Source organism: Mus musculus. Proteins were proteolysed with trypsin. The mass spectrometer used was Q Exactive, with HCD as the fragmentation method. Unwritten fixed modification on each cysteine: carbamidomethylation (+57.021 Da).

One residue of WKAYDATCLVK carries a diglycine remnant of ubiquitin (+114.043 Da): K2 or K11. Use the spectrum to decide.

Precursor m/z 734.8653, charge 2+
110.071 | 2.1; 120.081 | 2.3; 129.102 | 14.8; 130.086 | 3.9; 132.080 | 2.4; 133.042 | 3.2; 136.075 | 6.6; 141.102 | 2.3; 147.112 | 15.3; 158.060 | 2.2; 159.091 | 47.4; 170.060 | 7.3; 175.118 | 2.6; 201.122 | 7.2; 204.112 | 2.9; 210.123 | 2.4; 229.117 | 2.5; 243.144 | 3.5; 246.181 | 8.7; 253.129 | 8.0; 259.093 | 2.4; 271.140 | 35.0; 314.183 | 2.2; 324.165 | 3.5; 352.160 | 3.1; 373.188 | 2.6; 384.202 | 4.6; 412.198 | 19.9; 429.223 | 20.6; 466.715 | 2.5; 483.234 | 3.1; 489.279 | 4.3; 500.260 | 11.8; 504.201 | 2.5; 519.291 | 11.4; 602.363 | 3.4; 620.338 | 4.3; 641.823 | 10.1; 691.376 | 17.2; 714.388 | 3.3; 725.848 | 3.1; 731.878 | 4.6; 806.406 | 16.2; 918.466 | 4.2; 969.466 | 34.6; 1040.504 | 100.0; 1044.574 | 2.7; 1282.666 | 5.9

The ions b2 at 429.223, y8 at 969.466 and y9 at 1040.504 fit K2 and not K11. Modification site K2, peptide WK[GG]AYDATCLVK.

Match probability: 0.99
Peak identities: 147.112 [y1 +K] | 246.181 [y2 +V] | 519.291 [y4 +CL] | 620.338 [y5 +T] | 691.376 [y6 +A] | 806.406 [y7 +D] | 969.466 [y8 +Y] | 1040.504 [y9 +A] | 641.823 [y10++ +K[GG]] | 429.223 [b2 +WK[GG]] | 500.260 [b3 +A] | 129.102 [y1-H2O] | 130.086 [y1-NH3] | 412.198 [b2-NH3] | 483.234 [b3-NH3] | 466.715 [b7-H2O++] | 314.183 [K[GG]A internal] | 373.188 [CLV internal] | 133.042 [immonium C(cam)] | 136.075 [immonium Y] | 159.091 [immonium W]